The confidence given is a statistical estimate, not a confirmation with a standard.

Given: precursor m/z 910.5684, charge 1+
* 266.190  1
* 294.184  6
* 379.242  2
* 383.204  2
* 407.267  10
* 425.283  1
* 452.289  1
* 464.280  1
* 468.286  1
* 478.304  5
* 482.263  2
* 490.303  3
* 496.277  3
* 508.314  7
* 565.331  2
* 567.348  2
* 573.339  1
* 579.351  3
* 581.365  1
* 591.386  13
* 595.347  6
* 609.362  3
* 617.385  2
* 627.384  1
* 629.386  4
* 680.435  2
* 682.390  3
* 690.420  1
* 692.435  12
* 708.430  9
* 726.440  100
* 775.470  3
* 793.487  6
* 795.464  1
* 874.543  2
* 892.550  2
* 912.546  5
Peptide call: ALPPVLTTV, 99%
Mods: none; Error: +8.4 ppm; Intensity explained: 78%; Backbone bonds with an ion: 6 of 8; Protein: La-related protein 1 (LARP1, Q6PKG0); Taxon: Homo sapiens; Order not fixed by the main ion series: A1-L2, P4-V5
Fragment annotation:
| m/z | ion |
|---|---|
| 629.39 | y6 |
| 726.44 | y7 |
| 478.30 | b5 |
| 591.39 | b6 |
| 692.44 | b7 |
| 793.49 | b8 |
| 708.43 | y7-H2O |
| 775.47 | b8-H2O |
| 892.55 | precursor-H2O |
| 294.18 | int PPV |
| 407.27 | int LPPV |
| 508.31 | int PPVLT |
| 609.36 | int PPVLTT |

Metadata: Species of origin: Homo sapiens. Prep note: protease digestion skipped. MS used: timsTOF SCP.